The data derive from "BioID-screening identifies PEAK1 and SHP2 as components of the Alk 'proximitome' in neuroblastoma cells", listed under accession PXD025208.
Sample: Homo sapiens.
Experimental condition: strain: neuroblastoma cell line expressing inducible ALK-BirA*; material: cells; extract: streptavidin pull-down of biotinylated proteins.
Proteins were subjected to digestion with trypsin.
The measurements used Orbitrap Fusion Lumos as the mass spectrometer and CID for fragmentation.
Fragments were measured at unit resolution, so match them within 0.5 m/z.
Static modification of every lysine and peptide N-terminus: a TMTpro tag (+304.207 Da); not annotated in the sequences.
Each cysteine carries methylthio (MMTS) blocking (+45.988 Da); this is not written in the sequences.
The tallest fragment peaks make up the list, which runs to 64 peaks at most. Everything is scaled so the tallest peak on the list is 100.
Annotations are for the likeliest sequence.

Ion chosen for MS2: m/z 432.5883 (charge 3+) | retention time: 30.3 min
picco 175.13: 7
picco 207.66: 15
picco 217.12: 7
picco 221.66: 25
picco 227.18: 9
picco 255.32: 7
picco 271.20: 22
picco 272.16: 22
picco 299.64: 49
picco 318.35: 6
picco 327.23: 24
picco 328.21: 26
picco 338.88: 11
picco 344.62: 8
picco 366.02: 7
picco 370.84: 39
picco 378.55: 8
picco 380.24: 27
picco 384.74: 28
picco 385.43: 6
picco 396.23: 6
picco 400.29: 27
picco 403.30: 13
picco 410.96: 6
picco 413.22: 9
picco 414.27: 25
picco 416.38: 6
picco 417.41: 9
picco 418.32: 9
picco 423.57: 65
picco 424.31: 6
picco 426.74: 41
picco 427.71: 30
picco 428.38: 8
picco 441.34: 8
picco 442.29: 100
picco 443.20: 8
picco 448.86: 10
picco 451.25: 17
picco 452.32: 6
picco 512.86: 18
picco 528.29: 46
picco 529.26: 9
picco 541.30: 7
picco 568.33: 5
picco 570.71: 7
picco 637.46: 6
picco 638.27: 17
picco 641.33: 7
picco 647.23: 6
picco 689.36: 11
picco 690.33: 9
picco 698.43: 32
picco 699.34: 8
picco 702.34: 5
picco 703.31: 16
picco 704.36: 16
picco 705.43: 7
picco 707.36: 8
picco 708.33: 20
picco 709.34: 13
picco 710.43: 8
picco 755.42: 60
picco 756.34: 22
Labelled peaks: [(442.29, "b1"), (755.42, "y7"), (299.64, "b3^2"), (528.29, "y4"), (426.74, "prec-18^3"), (698.43, "y6"), (384.74, "b5^2"), (400.29, "y3"), (328.21, "b4^2"), (414.27, "a1"), (221.66, "b1^2"), (271.20, "b2^2"), (272.16, "y2"), (756.34, "y7+i"), (512.86, "b7^2"), (448.86, "b6^2"), (529.26, "y4+i"), (443.20, "b1+i"), (699.34, "y6+i"), (175.13, "y1"), (641.33, "y5"), (541.30, "b2")]
Candidate peptides:
#1 HVGGLQQPR - 99%
Elemental formula: C50[13C]7H95N17[15N]2O15
Theoretical neutral mass: 1294.7431 Da
Precursor error: +0.0 ppm
Protein match: Kinesin-like protein KIF26B (KIF26B, Q2KJY2)
Species: Homo sapiens
Observed mass: 1294.743 Da
Stretches of unproven order: none